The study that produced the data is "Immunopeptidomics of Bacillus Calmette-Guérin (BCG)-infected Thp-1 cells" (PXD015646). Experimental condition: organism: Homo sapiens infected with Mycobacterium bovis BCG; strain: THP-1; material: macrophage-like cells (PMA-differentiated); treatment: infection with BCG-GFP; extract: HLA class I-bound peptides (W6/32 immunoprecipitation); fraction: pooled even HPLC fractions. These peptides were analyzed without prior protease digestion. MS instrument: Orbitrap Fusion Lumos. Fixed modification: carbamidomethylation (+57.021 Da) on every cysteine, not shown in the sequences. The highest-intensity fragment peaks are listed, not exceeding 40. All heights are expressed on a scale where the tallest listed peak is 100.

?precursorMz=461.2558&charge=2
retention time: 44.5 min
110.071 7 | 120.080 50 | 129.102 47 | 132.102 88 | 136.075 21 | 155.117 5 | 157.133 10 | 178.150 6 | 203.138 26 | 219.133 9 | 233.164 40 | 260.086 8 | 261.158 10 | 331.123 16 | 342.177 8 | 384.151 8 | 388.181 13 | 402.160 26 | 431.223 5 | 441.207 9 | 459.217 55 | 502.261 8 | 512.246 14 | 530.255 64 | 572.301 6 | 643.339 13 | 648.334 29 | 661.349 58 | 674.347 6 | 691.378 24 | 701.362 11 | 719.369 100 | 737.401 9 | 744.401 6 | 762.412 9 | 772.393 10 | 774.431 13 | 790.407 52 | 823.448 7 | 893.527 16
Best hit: FLKSGDAAI
ID confidence: 99%
PTMs: none
Formula: C42H68N10O13
Error: +0.3 ppm
Explained intensity: 62%
Bond coverage: 5 of 8
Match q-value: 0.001
Observed mass: 920.497 Da
Identified fragments:
- 132.102: y1
- 203.138: y2
- 661.349: y7
- 774.431: y8
- 261.158: b2
- 648.334: b6
- 719.369: b7
- 790.407: b8
- 643.339: y7-H2O
- 701.362: b7-H2O
- 772.393: b8-H2O
- 233.164: a2
- 691.378: a7
- 762.412: a8
- 260.086: SGD internal
- 331.123: SGDA internal
- 388.181: KSGD internal
- 120.080: imm. F